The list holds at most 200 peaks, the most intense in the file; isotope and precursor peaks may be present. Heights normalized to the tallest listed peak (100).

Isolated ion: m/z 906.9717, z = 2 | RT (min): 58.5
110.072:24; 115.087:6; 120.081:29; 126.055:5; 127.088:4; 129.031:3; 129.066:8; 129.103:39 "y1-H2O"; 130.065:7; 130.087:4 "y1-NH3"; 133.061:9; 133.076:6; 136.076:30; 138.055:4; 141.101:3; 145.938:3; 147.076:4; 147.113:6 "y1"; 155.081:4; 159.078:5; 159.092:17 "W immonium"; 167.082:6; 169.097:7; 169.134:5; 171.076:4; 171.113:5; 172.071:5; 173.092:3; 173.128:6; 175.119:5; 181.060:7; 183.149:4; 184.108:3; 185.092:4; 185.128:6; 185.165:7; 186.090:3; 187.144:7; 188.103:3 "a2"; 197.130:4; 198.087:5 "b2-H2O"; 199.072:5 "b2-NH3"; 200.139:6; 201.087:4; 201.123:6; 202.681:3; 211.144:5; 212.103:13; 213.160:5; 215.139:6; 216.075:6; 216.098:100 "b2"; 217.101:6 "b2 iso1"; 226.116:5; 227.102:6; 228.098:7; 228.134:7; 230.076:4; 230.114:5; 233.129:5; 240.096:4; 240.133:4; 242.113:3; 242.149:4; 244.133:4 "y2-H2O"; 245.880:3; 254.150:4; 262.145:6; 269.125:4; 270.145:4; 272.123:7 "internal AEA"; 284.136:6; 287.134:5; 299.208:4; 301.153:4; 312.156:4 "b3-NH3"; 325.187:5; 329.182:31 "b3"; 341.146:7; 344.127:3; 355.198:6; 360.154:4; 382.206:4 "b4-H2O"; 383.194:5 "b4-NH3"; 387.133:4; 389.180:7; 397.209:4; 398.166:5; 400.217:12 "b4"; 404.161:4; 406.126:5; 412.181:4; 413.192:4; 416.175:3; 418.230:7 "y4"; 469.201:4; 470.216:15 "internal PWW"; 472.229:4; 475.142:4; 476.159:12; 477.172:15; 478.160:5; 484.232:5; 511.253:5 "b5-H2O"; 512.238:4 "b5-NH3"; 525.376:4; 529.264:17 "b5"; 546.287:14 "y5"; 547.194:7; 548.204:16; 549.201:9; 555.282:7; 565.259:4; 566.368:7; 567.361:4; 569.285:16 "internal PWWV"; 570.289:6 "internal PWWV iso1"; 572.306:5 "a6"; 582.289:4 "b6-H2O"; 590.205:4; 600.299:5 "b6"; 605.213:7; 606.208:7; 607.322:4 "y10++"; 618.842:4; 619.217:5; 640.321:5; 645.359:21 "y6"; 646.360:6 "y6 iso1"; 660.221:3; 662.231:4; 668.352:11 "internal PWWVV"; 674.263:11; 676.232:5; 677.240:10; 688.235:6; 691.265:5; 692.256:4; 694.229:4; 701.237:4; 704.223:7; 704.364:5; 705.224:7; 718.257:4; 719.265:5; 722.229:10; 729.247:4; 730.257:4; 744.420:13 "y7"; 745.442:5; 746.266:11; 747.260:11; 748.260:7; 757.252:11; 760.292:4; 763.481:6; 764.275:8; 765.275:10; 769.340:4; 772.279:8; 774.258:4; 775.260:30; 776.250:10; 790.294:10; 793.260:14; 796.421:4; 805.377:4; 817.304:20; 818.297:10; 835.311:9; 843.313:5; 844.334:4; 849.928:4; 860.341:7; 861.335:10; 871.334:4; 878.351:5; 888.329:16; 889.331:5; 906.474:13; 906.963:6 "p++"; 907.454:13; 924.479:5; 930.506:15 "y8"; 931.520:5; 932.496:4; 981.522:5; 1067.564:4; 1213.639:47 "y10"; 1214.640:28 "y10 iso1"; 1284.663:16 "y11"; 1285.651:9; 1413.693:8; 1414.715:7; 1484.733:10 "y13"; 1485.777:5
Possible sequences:
1. TNIAEAPWWVVQGVDK | 0.99
Mods: none
Elemental formula: C84H125N21O24
Calculated mass: 1811.9206 Da
Precursor error: +4.5 ppm
Cleavages seen: 11 of 15
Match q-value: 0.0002

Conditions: Protein cleavage by trypsin. Spectra from Q Exactive, fragmentation method HCD.